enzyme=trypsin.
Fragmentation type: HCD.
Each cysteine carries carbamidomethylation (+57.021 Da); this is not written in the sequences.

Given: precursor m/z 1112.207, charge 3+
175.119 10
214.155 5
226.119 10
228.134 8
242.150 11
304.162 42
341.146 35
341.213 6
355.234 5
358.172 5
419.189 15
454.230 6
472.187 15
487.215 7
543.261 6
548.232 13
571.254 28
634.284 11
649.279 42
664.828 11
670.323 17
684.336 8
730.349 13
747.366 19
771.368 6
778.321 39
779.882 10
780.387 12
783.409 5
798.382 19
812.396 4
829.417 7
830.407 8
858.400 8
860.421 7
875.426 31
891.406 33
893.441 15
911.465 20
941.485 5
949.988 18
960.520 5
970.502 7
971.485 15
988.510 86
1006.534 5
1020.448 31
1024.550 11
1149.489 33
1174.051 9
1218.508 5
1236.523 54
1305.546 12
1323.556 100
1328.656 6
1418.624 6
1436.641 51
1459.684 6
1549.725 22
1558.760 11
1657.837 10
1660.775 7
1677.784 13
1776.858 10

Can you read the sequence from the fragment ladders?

Converting the precursor at m/z 1112.207 (3+) to neutral mass gives 3333.599 Da.

y series, C-terminal residue first, counted from water plus a proton (19.018):
y1 175.119: +156.101 = R
y2 304.162: +129.043 = E
y3 419.189: +115.027 = D
y4 548.232: +129.043 = E
y5 649.279: +101.047 = T
y6 778.321: +129.042 = E
y7 891.406: +113.085 = L/I
y8 1020.448: +129.042 = E
y9 1149.489: +129.041 = E
y10 1236.523: +87.034 = S
y11 1323.556: +87.033 = S
y12 1436.641: +113.085 = L/I
y13 1549.725: +113.084 = L/I
y14 1677.784: +128.059 = Q
y15 1776.858: +99.074 = V
Gap between the last y ion and the whole peptide (MH+): 1557.75 = a gap, left open

b ladder, starting at 1.007 for a proton, read from the N-terminus:
b(n) 487.215: +486.208 = a gap, left open
b(n) 634.284: +147.069 = F
b(n) 747.366: +113.082 = L/I
b(n) 875.426: +128.060 = Q
b(n) 988.510: +113.084 = L/I
b(n) 1328.656: +340.146 = a gap, left open
b(n) 1459.684: +131.028 = M
b(n) 1558.760: +99.076 = V
b(n) 1657.837: +99.077 = V

Sequence with mass gaps: <486.208>FLQL<340.146>MVVQLLSSEELETEDER. Any L could be I.

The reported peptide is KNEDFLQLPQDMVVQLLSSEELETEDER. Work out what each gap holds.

KNED weighs 486.207, for the gap of 486.208.
PQD weighs 340.138, for the gap of 340.146.
The peptide's calculated mass is 3333.592 Da.

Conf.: firm
Assignments:
* 175.119 = y1+
* 304.162 = y2+
* 419.189 = y3+
* 548.232 = y4+
* 649.279 = y5+
* 778.321 = y6+
* 891.406 = y7+
* 1020.448 = y8+
* 1149.489 = y9+
* 1236.523 = y10+
* 1323.556 = y11+
* 1436.641 = y12+
* 1549.725 = y13+
* 1677.784 = y14+
* 1776.858 = y15+
* 1174.051 = y20++
* 487.215 = b4+
* 634.284 = b5+
* 747.366 = b6+
* 875.426 = b7+
* 988.510 = b8+
* 1328.656 = b11+
* 664.828 = b11++
* 1459.684 = b12+
* 730.349 = b12++
* 1558.760 = b13+
* 779.882 = b13++
* 1657.837 = b14+
* 829.417 = b14++
* 893.441 = b15++
* 949.988 = b16++
* 1006.534 = b17++
* 1218.508 = y10-H2O+
* 1305.546 = y11-H2O+
* 1418.624 = y12-H2O+
* 226.119 = b2-NH3+
* 858.400 = b7-NH3+
* 970.502 = b8-H2O+
* 971.485 = b8-NH3+
* 771.368 = b13-NH3++
* 960.520 = a8+
* 214.155 = LQ-CO internal
* 228.134 = VQ internal
* 242.150 = LQ internal
* 341.146 = PQD internal
* 355.234 = LQL internal
* 454.230 = LPQD internal
* 472.187 = PQDM internal
* 571.254 = PQDMV internal
* 670.323 = PQDMVV internal
* 780.387 = b13++ iso1